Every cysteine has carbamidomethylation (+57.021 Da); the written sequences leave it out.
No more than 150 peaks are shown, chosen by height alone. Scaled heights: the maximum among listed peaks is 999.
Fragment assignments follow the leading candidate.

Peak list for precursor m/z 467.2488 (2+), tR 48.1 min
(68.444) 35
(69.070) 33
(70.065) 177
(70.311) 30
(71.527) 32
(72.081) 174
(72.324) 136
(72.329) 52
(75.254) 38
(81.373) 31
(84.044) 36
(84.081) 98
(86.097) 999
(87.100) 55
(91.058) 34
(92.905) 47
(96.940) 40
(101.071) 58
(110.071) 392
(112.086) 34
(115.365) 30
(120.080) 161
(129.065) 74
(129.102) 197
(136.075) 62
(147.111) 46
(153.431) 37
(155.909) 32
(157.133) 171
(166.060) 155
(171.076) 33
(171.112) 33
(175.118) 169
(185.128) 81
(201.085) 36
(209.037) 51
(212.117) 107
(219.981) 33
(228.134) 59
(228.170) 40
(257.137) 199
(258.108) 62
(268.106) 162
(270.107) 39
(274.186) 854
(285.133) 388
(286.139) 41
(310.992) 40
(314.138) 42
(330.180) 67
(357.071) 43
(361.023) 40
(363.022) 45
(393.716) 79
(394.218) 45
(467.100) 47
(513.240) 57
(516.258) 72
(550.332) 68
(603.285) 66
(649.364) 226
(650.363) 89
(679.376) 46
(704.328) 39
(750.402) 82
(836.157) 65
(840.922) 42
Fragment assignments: 72.08 is immonium V, 86.10 is immonium L/I, 87.10 is immonium L/I isotope, 110.07 is immonium H, 112.09 is immonium R-NH3, 120.08 is immonium F, 175.12 is y1, 257.14 is a2, 274.19 is y2, 285.13 is b2, 286.14 is b2 isotope, 393.72 is y6^2+, 394.22 is y6^2+ isotope, 513.24 is internal HFLD, 649.36 is y5, 650.36 is y5 isotope
Likeliest peptide: FHFLDVR
How sure: 85%
Modified residues: none
Chemical formula: C45H64N12O10
Calculated mass: 932.4868 Da
Bond coverage: 4 of 6
Source protein: Rhodanese-like protein (NITMOv2_1688, A0A0K2GAY3)
Position in protein: 36-42
Protein's organism: Nitrospira moscoviensis
Neutral mass: 932.483 Da
Residues the ladder does not order: F3-D5

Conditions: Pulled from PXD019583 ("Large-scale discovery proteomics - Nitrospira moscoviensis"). The material is from Nitrospira moscoviensis. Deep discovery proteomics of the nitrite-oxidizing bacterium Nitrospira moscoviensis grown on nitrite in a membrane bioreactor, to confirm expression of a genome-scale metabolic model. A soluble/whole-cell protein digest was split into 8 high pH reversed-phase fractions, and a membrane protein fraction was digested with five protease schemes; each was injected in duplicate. Conditions of this sample: run type: fraction series; strain: M-1; genome: NZ_CP011801.1; material: cells; medium: NOB mineral salts medium with nitrite; setting: membrane bioreactor, steady state; extract: soluble protein fraction, high pH reversed-phase fractionated; fraction: high pH fraction 7. The sample was digested using trypsin. Instrument of acquisition: Q Exactive.